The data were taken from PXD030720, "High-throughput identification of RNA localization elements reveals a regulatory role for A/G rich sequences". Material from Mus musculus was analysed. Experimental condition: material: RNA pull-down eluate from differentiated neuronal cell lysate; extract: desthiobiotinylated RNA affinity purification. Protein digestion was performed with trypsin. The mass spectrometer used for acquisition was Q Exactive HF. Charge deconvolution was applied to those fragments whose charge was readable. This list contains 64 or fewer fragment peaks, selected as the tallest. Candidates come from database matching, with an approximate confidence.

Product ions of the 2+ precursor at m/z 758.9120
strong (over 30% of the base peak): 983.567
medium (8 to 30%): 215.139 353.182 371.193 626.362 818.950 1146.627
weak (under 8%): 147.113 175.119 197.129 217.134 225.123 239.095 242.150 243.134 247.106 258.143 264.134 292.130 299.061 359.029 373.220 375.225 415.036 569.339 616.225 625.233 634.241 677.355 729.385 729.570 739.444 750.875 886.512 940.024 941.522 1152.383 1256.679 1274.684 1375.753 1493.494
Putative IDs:
* EIQYPFLGPVPTR | 99%
Modified residues: none; Mass error: +0.6 ppm; Bonds covered: 9 of 12; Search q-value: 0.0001; Protein: N-alpha-acetyltransferase 25, NatB auxiliary subunit (Naa25, Q8BWZ3); Location: 748-760; Organism: Mus musculus; Measured neutral mass: 1515.809 Da; Residues the ladder does not order: E1-I2, P9-V10, P11-T12
Peak annotations: 175.12 y1 | 197.13 internal PV | 215.14 a2 | 225.12 b2-H2O | 242.15 internal IQ | 243.13 b2 | 264.13 internal QY-CO | 292.13 internal QY | 353.18 b3-H2O | 371.19 b3 | 373.22 y3 | 569.34 y5 | 626.36 y6 | 739.44 y7 | 886.51 y8 | 983.57 y9 | 1146.63 y10 | 1256.68 y11-H2O | 1274.68 y11